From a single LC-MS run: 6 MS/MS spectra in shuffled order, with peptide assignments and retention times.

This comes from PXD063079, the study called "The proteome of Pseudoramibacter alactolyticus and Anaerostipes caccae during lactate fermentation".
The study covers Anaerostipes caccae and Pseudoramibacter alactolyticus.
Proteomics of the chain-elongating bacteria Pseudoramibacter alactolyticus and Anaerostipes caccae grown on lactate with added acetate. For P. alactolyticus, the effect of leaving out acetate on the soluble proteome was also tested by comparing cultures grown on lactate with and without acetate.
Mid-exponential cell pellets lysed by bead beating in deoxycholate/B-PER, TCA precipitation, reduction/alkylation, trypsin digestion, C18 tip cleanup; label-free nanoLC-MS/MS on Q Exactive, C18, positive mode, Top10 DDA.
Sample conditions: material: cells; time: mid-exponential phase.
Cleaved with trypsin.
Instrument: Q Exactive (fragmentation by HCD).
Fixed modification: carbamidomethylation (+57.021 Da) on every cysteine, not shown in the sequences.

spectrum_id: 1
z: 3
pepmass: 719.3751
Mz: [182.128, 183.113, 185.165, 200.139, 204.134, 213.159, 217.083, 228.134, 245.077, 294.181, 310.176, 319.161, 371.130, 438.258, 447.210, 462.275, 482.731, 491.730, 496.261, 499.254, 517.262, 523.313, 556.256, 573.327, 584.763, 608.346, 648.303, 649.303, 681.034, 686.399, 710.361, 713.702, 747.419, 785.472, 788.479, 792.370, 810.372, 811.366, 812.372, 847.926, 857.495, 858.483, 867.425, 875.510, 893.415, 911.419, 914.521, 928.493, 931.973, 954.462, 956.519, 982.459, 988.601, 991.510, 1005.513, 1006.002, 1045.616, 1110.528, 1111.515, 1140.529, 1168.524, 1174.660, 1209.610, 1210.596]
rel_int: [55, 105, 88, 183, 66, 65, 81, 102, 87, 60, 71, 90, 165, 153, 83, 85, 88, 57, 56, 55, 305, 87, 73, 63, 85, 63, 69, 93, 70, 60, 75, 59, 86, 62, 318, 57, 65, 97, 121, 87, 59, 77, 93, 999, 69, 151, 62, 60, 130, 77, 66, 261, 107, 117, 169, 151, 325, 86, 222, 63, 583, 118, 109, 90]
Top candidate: DEGPRPGTTAEGISGLRPAFK
How sure: very high
Peaks accounted for:
183.113,y3++
217.083,a2
245.077,b2
294.181,y2
438.258,y8++
447.210,b9-H2O++
462.275,y4
482.731,b10-H2O++
491.730,b10++
523.313,y10++
556.256,b11++
584.763,b12++
681.034,y20+++
713.702,p-NH3+++
788.479,y7
792.370,b8-H2O
810.372,b8
847.926,b17++
857.495,y8-H2O
858.483,y8-NH3
875.510,y8
893.415,b9-H2O
911.419,b9
931.973,b19++
954.462,a10
956.519,y19++
982.459,b10
988.601,y9
1005.513,b20++
1045.616,y10
1111.515,b11
1140.529,a12
1168.524,b12
1174.660,y11
Retention time: 31.4 min

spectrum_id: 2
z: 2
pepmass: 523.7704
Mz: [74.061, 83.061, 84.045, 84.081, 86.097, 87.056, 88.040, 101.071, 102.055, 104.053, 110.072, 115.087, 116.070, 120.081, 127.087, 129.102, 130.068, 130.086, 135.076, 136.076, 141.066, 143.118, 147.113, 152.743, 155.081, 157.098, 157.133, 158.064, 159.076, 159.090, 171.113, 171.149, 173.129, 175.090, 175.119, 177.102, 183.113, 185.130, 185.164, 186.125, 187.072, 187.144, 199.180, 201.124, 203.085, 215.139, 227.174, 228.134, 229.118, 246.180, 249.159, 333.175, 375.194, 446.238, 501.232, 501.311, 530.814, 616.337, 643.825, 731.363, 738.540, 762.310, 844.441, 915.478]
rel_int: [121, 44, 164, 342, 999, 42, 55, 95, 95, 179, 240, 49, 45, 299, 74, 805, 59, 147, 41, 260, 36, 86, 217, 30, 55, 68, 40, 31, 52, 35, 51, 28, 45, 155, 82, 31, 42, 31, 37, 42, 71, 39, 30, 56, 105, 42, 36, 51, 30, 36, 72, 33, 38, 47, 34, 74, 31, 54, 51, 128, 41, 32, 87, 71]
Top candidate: MALDDVNIR
How sure: very high
Peaks accounted for:
86.097,imm L/I
87.056,imm N
88.040,imm D
104.053,imm M
175.090,a2
175.119,y1
203.085,b2
501.311,y4
616.337,y5
731.363,y6
844.441,y7
915.478,y8
Retention time: 30.4 min

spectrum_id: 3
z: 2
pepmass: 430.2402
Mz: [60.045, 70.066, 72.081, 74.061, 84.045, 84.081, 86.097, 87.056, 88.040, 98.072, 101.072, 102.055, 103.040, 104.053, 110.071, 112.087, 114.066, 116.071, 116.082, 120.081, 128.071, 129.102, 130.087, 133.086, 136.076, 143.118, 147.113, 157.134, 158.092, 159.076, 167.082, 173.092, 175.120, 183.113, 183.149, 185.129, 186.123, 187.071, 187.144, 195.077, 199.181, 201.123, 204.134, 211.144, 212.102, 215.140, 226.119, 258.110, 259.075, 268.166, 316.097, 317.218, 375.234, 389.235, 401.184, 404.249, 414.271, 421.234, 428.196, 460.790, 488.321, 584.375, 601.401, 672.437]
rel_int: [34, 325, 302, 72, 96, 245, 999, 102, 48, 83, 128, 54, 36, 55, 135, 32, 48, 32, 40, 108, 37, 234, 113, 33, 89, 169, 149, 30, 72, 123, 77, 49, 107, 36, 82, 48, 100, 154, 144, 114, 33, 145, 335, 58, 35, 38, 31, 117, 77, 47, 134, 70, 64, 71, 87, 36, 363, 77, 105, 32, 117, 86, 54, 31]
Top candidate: QM[+15.9949]GIPIGK
How sure: very high
Peaks accounted for:
70.066,imm P
84.045,imm Q-NH3
84.081,imm K-NH3
86.097,imm L/I
101.072,a1
104.053,imm M
129.102,y1-H2O
130.087,y1-NH3
147.113,y1
183.149,int(IP-CO)
186.123,y2-H2O
204.134,y2
211.144,int(IP)
212.102,b2-CH4SO
259.075,b2-NH3
268.166,int(GIP)
316.097,b3-NH3
317.218,y3
414.271,y4
421.234,p-H2O++
428.196,b4-H2O
584.375,y6
Retention time: 24.5 min

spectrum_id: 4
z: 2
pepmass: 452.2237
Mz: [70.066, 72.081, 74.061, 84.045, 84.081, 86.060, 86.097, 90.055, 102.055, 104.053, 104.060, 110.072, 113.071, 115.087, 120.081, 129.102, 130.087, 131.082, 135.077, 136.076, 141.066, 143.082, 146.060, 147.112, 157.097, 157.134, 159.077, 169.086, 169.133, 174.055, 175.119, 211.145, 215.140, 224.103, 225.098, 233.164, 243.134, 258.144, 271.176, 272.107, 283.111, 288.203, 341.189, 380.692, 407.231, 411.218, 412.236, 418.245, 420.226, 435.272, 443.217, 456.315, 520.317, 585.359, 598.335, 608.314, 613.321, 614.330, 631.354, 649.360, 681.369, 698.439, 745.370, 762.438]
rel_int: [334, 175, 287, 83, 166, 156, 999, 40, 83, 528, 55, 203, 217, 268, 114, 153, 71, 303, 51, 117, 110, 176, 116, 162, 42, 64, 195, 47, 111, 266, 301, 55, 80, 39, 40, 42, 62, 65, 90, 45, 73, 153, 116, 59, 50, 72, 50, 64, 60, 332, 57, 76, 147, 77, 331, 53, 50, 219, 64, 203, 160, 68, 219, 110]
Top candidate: GTM[+15.9949]YFIR
How sure: very high
Peaks accounted for:
74.061,imm T
86.097,imm L/I
104.053,imm M
120.081,imm F
131.082,a2
136.076,imm Y
141.066,b2-H2O
159.077,b2
175.119,y1
271.176,y2-NH3
288.203,y2
418.245,y3-NH3
420.226,p-CH4SO++
435.272,y3
443.217,p-H2O++
598.335,y4
681.369,y5-CH4SO
745.370,y5
Retention time: 29.9 min

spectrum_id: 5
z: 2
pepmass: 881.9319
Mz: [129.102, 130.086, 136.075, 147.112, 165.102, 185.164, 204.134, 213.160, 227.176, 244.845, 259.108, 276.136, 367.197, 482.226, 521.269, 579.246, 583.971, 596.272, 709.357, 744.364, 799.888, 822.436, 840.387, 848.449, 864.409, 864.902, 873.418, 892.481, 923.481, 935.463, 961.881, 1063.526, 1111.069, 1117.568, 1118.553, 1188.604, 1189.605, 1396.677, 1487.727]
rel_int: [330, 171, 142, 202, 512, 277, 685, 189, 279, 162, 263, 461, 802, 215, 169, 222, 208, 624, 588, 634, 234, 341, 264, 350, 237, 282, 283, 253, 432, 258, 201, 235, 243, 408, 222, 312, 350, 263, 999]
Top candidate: FQGGANAGHTIINDYGK
How sure: very high
Peaks accounted for:
129.102,y1-H2O
130.086,y1-NH3
136.075,imm Y
147.112,y1
204.134,y2
227.176,int(II)
259.108,b2-NH3
276.136,b2
367.197,y3
482.226,y4
579.246,y5-NH3
596.272,y5
709.357,y6
744.364,y15++
799.888,y16-NH3++
822.436,y7
840.387,b9
873.418,p-NH3++
923.481,y8
1117.568,y10
1188.604,y11
1189.605,y11 isotope
1396.677,b14
1487.727,y15
Retention time: 23.9 min

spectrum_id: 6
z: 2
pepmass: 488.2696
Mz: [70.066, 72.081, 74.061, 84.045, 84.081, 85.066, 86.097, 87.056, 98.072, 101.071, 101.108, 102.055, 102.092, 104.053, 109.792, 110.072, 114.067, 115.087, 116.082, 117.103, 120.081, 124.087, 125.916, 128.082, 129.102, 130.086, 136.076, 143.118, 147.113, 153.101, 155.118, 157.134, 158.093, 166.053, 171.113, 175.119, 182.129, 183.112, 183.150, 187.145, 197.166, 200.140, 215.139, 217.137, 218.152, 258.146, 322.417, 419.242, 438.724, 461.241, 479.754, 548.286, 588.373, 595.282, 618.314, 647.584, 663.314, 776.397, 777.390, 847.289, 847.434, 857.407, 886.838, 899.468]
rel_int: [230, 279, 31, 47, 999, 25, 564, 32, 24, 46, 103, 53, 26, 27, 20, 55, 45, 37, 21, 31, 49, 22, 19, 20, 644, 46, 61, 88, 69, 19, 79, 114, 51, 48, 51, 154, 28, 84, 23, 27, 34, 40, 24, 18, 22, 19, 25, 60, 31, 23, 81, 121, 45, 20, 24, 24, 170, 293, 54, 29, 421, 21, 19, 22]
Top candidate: KALDEMLR
How sure: very high
Peaks accounted for:
84.045,imm E-H2O
84.081,imm K-NH3
86.097,imm L/I
101.108,a1
102.055,imm E
104.053,imm M
158.093,y1-NH3
175.119,y1
182.129,b2-H2O
183.112,b2-NH3
200.140,b2
419.242,y3
479.754,p-NH3++
548.286,y4
663.314,y5
776.397,y6
847.434,y7
Retention time: 22.1 min